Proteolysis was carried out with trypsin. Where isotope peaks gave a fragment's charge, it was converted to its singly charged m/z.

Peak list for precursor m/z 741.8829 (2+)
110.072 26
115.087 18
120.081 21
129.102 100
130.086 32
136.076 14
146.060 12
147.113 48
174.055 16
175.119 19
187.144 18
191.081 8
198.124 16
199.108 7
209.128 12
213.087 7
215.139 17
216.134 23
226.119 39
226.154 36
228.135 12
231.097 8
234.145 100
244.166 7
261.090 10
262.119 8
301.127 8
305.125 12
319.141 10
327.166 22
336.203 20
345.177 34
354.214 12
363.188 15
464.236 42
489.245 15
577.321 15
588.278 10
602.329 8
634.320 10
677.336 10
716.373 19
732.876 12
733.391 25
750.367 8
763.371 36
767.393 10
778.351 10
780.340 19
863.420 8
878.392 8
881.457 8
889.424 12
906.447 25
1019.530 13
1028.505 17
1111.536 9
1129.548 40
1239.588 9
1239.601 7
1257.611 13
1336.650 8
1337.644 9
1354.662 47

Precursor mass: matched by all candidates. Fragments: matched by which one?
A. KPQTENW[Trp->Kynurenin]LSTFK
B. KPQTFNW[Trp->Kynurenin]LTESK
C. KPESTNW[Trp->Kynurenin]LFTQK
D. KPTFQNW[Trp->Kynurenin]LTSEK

Candidate B: KPQTFNW[Trp->Kynurenin]LTESK.

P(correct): 0.90
Ion assignments:
* 120.081 = imm(F)
* 129.102 = y1-H2O
* 130.086 = y1-NH3
* 147.113 = y1
* 187.144 = int. LT-CO
* 198.124 = int. PQ-CO
* 209.128 = b2-NH3
* 213.087 = int. TE-H2O
* 215.139 = int. LT
* 216.134 = y2-H2O
* 226.119 = int. PQ
* 226.154 = b2
* 231.097 = int. TE
* 234.145 = y2
* 262.119 = int. FN
* 305.125 = int. NW[Trp->Kynurenin]
* 327.166 = int. PQT
* 336.203 = b3-H2O
* 345.177 = y3-H2O
* 354.214 = b3
* 363.188 = y3
* 464.236 = y4
* 577.321 = y5
* 588.278 = int. PQTFN
* 602.329 = b5
* 716.373 = b6
* 732.876 = precursor-H2O²⁺
* 750.367 = y6-NH3
* 767.393 = y6
* 778.351 = int. PQTFNW[Trp->Kynurenin]
* 863.420 = y7-H2O
* 889.424 = b7-NH3
* 906.447 = b7
* 1019.530 = b8
* 1028.505 = y8
* 1111.536 = y9-H2O
* 1129.548 = y9
* 1239.601 = y10-H2O
* 1257.611 = y10
* 1336.650 = b11
* 1337.644 = y11-NH3
* 1354.662 = y11